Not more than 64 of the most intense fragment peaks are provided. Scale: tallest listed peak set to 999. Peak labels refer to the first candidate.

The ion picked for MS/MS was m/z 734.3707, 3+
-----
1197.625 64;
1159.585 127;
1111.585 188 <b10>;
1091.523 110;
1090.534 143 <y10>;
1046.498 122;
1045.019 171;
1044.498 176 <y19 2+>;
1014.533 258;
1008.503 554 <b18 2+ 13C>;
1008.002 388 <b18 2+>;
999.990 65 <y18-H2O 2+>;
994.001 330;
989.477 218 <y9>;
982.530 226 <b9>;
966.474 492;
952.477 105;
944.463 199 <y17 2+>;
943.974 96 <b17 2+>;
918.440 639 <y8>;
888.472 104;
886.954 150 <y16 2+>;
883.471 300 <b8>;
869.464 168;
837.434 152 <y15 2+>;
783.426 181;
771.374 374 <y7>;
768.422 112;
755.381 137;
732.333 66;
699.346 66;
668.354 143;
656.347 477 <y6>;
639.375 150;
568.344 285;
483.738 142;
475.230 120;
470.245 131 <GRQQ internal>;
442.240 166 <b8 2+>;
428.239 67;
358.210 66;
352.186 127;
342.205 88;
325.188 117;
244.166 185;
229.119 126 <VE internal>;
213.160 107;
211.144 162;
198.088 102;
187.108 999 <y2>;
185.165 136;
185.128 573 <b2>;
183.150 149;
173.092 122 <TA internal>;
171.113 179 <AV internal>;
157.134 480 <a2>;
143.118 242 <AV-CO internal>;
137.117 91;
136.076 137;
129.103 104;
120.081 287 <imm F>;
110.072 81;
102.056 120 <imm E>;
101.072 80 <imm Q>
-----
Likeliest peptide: LAEDVQRAVETAFN[+0.9840]GRQQPA
Match confidence: 0.99
Alternatives: none close
Modifications: deamidation on N14

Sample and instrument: Biological source: Homo sapiens. The sample: material: FFPE prostate tissue; extract: whole cell protein extract; method: super-SILAC spike-in, SAX fractionation, Q Exactive. Peptide fragmentation: HCD.